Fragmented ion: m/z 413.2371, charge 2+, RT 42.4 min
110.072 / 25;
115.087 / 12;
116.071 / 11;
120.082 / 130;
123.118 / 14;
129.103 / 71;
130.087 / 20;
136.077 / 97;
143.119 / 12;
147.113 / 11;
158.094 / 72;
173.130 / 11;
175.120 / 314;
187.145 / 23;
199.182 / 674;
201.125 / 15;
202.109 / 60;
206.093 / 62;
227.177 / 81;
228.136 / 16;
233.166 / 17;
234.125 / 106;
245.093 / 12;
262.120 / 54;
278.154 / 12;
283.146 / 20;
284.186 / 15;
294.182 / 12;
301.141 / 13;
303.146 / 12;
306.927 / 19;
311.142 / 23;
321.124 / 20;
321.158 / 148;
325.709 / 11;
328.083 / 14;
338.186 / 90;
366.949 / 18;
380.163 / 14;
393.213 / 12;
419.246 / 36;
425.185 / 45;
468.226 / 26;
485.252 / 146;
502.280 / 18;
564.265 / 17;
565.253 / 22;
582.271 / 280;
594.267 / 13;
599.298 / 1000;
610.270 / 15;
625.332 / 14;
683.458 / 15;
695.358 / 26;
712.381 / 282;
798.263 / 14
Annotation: [(120.082, "F immonium"), (136.077, "Y immonium"), (158.094, "y1-NH3"), (175.120, "y1"), (199.182, "a2"), (227.177, "b2"), (228.136, "int LN"), (234.125, "int NF-CO"), (262.120, "int NF"), (283.146, "int FY-CO"), (311.142, "int FY"), (321.158, "y2-NH3"), (338.186, "y2"), (425.185, "int NFY"), (468.226, "y3-NH3"), (485.252, "y3"), (582.271, "y4-NH3"), (599.298, "y4"), (695.358, "y5-NH3"), (712.381, "y5")]
Candidate: LLNFYR (75%); ILNFYR (10%); LINFYR (10%)

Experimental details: Sample origin: Homo sapiens. Digestion protease: trypsin. Peptide fragmentation: HCD.